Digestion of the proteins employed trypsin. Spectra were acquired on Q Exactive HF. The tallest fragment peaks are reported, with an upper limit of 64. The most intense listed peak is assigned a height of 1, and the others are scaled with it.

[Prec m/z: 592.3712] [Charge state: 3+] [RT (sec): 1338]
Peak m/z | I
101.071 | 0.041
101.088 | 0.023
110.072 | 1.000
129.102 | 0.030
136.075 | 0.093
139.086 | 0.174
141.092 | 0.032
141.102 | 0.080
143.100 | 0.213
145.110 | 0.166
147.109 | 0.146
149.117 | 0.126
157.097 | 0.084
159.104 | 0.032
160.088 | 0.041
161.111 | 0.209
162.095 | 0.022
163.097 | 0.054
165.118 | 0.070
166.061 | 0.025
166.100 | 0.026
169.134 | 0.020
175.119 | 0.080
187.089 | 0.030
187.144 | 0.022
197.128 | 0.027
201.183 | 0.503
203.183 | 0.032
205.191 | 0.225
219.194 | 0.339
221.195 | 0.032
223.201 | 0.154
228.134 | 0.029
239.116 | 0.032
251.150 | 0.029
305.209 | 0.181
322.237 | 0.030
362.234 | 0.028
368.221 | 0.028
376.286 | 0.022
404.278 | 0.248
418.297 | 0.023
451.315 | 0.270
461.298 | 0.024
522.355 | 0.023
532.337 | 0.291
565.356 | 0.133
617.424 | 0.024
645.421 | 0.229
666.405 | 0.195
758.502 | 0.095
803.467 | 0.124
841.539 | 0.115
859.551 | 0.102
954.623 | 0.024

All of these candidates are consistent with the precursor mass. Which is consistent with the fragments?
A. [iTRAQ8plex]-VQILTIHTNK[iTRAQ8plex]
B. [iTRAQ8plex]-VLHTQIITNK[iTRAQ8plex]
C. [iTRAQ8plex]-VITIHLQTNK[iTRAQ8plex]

Option A. Ion matches (b and y): 9 for A, 4 for B and 4 for C.

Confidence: 99%
Identified fragments:
101.071	imm(Q)
110.072	imm(H)
251.150	internal IH
305.209	whole tag
376.286	a1+
404.278	b1+
451.315	y1+
532.337	b2+
565.356	y2+
617.424	a3+
645.421	b3+
666.405	y3+
758.502	b4+
803.467	y4+
841.539	b5-H2O+
859.551	b5+
954.623	b6-H2O+